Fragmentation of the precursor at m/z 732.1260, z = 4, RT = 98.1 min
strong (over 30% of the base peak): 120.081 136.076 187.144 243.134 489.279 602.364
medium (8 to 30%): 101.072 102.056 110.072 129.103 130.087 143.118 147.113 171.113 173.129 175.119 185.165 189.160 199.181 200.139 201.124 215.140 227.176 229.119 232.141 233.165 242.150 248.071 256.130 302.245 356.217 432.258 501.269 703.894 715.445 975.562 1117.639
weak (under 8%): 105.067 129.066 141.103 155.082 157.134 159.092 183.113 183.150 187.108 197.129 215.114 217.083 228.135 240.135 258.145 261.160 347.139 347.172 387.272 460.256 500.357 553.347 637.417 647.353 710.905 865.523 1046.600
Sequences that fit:
1. IELFC[Carbamidomethyl]TEYQNNK[GG]NSLEILLGSIGR | fairly high
Mods: carbamidomethylation on C5 and a diglycine remnant of ubiquitin on K12; Formula: C127H205N35O42S; Precursor error: +1.6 ppm; Protein match: COMM domain-containing protein 3 (COMMD3, Q9UBI1); Location: 97-120; Order not fixed by the main ion series: I1-E2, F4-I17, S21-I22
What each peak is: 101.072: immonium Q, 102.056: immonium E, 120.081: immonium F, 136.076: immonium Y, 143.118: internal LG-CO, 171.113: internal LG, 173.129: internal SL-CO, 175.119: y1, 183.113: internal SL-H2O, 199.181: internal IL-CO, 201.124: internal SL, 215.114: y2-NH3, 215.140: a2, 227.176: internal IL, 232.141: y2, 233.165: internal LF-CO, 240.135: internal LGS-H2O, 243.134: b2, 258.145: internal LGS, 261.160: internal LF, 356.217: b3, 432.258: y4, 489.279: y5, 602.364: y6, 715.445: y7

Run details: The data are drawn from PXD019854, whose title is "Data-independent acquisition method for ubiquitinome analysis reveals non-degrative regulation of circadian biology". Source organism: Homo sapiens. Conditions of this sample: strain: U2OS; material: cells; treatment: MG132 (proteasome inhibitor); dose: 10 µM; time: 4 h; medium: DMEM with 10% fetal bovine serum; extract: diGly (K-ε-GG) antibody enrichment; fraction: pool P2. Protease: trypsin. Acquired on Q Exactive with HCD.